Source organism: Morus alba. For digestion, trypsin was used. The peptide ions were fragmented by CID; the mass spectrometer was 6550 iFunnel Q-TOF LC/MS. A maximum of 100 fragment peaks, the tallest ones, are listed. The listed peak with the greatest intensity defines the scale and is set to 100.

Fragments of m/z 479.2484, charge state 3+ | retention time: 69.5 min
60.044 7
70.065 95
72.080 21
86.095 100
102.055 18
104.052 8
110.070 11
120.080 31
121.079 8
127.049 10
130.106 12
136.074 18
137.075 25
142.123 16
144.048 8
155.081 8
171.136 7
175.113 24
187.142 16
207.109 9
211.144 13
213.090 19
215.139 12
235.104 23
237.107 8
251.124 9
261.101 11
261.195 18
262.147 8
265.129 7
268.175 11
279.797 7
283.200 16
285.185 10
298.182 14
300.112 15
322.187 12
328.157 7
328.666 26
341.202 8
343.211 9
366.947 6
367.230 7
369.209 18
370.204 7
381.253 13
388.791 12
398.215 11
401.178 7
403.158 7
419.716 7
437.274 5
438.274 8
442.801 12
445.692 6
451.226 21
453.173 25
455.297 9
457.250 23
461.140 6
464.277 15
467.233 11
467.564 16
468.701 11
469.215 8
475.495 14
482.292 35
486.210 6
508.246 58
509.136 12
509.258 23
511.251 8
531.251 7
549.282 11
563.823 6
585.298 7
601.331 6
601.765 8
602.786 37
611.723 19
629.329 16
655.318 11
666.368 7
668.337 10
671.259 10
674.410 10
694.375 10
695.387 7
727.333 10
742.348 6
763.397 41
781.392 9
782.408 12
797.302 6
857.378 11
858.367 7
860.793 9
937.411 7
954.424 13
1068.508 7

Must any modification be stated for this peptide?
No modification to report.

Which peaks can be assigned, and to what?
322.187: y_2
451.226: y_3
508.246: y_4
655.318: y_5
742.348: y_6
857.378: y_7
954.424: y_8
215.139: b_2
369.209: b_4
482.292: b_5
694.375: b_7
937.411: y_8-NH3
469.215: y_8-NH3++
602.786: y_11-NH3++
763.397: b_8-H2O
187.142: a_2
60.044: immonium S
70.065: immonium P
86.095: immonium L/I
102.055: immonium E
120.080: immonium F

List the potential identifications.
LTGPIPDSFGEFR
Estimated confidence: firm, 99%